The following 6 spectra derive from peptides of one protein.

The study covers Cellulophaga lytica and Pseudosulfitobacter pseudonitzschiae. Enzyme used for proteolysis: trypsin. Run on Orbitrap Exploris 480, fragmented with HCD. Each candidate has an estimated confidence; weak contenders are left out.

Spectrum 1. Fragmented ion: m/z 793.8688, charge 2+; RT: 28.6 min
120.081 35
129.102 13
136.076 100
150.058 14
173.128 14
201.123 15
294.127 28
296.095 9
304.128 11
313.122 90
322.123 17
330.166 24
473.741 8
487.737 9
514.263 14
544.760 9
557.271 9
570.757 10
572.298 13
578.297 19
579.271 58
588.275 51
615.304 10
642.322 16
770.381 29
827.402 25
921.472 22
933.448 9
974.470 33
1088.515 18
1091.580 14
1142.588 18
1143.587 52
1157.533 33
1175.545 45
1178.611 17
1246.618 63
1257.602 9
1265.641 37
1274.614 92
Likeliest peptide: IREDQQGFNSVYM
Posterior probability: 99%
Also possible: -
Peak annotations: 120.081 is imm F, 136.076 is imm Y, 150.058 is y1, 313.122 is y2, 487.737 is b8++, 514.263 is b4, 544.760 is b9++, 579.271 is b10-H2O++, 588.275 is b10++, 642.322 is b5, 770.381 is b6, 827.402 is b7, 974.470 is b8, 1088.515 is b9, 1157.533 is b10-H2O, 1175.545 is b10, 1246.618 is a11, 1274.614 is b11

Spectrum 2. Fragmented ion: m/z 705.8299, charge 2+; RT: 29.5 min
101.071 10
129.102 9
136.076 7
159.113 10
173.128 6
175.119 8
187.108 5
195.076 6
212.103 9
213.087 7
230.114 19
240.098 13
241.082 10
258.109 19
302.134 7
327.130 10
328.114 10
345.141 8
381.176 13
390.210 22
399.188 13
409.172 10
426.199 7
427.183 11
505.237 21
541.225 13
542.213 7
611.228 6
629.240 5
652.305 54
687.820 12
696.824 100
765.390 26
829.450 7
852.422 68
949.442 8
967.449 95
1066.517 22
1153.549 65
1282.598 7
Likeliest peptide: QESVDSLFDNTR
Posterior probability: 99%
Also possible: -
Peak annotations: 101.071 is a1, 159.113 is internal SV-CO, 175.119 is y1, 187.108 is internal SV, 230.114 is a2, 240.098 is b2-H2O, 241.082 is b2-NH3, 258.109 is b2, 302.134 is internal SVD, 327.130 is b3-H2O, 328.114 is b3-NH3, 345.141 is b3, 390.210 is y3, 426.199 is b4-H2O, 427.183 is b4-NH3, 505.237 is y4, 541.225 is b5-H2O, 542.213 is b5-NH3, 629.240 is b6-NH3, 652.305 is y5, 696.824 is p-H2O++, 765.390 is y6, 852.422 is y7, 949.442 is y8-H2O, 967.449 is y8, 1066.517 is y9, 1153.549 is y10, 1282.598 is y11

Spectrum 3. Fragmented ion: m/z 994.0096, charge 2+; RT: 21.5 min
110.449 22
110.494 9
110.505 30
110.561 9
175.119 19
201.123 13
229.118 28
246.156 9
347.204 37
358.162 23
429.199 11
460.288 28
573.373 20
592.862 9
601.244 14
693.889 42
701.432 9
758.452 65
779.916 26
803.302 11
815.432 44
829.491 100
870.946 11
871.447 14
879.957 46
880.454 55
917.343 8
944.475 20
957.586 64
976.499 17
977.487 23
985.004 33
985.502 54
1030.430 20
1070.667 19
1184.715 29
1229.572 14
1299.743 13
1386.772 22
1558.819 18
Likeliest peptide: VEEAGDSDNLKAGQIITAR
Posterior probability: 99%
Also possible: -
Peak annotations: 175.119 is y1, 201.123 is a2, 229.118 is b2, 246.156 is y2, 347.204 is y3, 358.162 is b3, 429.199 is b4, 460.288 is y4, 573.373 is y5, 592.862 is y11++, 601.244 is b6, 693.889 is y13++, 701.432 is y6, 758.452 is y7, 779.916 is y15++, 803.302 is b8, 815.432 is y16++, 829.491 is y8, 870.946 is y17-H2O++, 871.447 is y17-H2O++ 13C, 879.957 is y17++, 880.454 is y17++ 13C, 917.343 is b9, 944.475 is y18++, 957.586 is y9, 985.004 is p-H2O++, 985.502 is p-NH3++, 1030.430 is b10, 1070.667 is y10, 1184.715 is y11, 1229.572 is b12, 1299.743 is y12, 1386.772 is y13, 1558.819 is y15

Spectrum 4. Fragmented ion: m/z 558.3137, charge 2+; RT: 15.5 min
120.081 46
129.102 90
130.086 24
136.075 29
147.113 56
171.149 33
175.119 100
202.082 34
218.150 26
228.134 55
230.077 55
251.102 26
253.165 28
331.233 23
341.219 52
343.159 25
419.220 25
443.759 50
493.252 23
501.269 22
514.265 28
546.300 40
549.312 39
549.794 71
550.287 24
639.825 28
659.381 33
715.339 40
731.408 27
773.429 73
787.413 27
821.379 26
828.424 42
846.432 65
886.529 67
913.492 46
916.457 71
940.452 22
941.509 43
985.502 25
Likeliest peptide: LRDENSILR
Posterior probability: 99%
Also possible: -
Peak annotations: 175.119 is y1, 253.165 is b2-NH3, 493.252 is y8-NH3++, 514.265 is b4, 549.312 is p-H2O++, 549.794 is p-NH3++, 715.339 is b6, 731.408 is y6, 828.424 is b7, 846.432 is y7, 941.509 is b8, 985.502 is y8-NH3

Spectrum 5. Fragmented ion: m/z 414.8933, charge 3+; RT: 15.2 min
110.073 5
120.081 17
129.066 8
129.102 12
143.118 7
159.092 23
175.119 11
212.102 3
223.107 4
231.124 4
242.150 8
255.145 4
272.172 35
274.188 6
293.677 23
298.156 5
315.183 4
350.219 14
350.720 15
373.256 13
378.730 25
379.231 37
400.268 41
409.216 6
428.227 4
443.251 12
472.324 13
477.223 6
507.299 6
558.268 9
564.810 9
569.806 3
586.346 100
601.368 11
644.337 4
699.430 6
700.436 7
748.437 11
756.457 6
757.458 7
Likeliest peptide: NDKHFEVVVR
Posterior probability: 99%
Also possible: -
Peak annotations: 110.073 is imm H, 120.081 is imm F, 175.119 is y1, 274.188 is y2, 373.256 is y3, 409.216 is p-NH3+++, 443.251 is y7++, 472.324 is y4, 477.223 is b4-H2O, 507.299 is y8++, 564.810 is y9++, 601.368 is y5, 748.437 is y6

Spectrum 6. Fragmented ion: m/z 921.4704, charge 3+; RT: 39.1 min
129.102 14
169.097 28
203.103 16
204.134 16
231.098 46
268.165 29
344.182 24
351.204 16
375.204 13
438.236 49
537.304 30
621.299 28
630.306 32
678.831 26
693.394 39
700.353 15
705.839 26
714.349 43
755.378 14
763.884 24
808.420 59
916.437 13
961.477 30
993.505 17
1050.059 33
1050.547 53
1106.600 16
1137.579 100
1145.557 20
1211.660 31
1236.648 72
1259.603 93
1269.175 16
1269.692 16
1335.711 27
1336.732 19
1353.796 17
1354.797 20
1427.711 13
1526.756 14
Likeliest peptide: TELFEARNPSNPAVVSEIDGVVSFGK
Posterior probability: 99%
Also possible: -
Peak annotations: 129.102 is y1-H2O, 169.097 is internal PA, 203.103 is a2, 204.134 is y2, 231.098 is b2, 268.165 is internal PAV, 344.182 is b3, 351.204 is y3, 438.236 is y4, 537.304 is y5, 621.299 is b11-H2O++, 630.306 is b11++, 678.831 is b12++, 693.394 is y7, 705.839 is b13-NH3++, 714.349 is b13++, 755.378 is b14-NH3++, 763.884 is b14++, 808.420 is y8, 961.477 is b8, 1050.547 is y10, 1137.579 is y11, 1145.557 is b10, 1236.648 is y12, 1259.603 is b11, 1335.711 is y13, 1526.756 is b14

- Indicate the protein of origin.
  DNA-directed RNA polymerase subunit beta' (rpoC, F0RA29, Cellulophaga lytica).

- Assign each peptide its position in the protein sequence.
  QESVDSLFDNTR (317-328), IREDQQGFNSVYM (717-729), TELFEARNPSNPAVVSEIDGVVSFGK (1145-1170), NDKHFEVVVR (1251-1260), VEEAGDSDNLKAGQIITAR (1300-1318), LRDENSILR (1320-1328).

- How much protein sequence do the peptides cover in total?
  Together they cover 89 out of 1432 residues (6%).